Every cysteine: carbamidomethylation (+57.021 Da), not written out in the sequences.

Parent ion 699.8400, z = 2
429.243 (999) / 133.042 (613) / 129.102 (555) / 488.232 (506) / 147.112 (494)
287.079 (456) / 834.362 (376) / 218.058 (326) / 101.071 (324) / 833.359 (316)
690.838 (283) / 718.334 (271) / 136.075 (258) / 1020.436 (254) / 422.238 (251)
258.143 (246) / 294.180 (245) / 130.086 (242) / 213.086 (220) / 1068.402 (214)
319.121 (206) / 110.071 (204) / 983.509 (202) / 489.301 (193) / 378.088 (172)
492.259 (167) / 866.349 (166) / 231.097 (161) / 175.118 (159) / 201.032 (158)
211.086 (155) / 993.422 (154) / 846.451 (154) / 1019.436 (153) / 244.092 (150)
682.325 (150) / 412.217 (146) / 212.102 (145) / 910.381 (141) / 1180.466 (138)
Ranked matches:
* ENATHEIDTLQK, 0.90
Mods: none
Formula: C58H95N17O23
Explained intensity: 33%
From protein: Major antigen-like (LOC116302482, A0A6P8ILJ0)
Position in protein: 715-726
Peak identities: {"147.11": "y1", "489.30": "y4", "846.45": "y7", "983.51": "y8", "492.26": "y8++", "244.09": "b2", "910.38": "b8", "129.10": "y1-H2O", "130.09": "y1-NH3", "258.14": "y2-NH3", "993.42": "b9-H2O", "690.84": "precursor-H2O++", "101.07": "Q immonium", "110.07": "H immonium"}

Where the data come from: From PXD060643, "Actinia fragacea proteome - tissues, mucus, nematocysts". Sampled organism(s): Actinia fragacea. Sample conditions: extract: SDT buffer protein extract, trypsin digest. The digest was prepared with trypsin. Instrument = Q Exactive HF; fragmentation = HCD.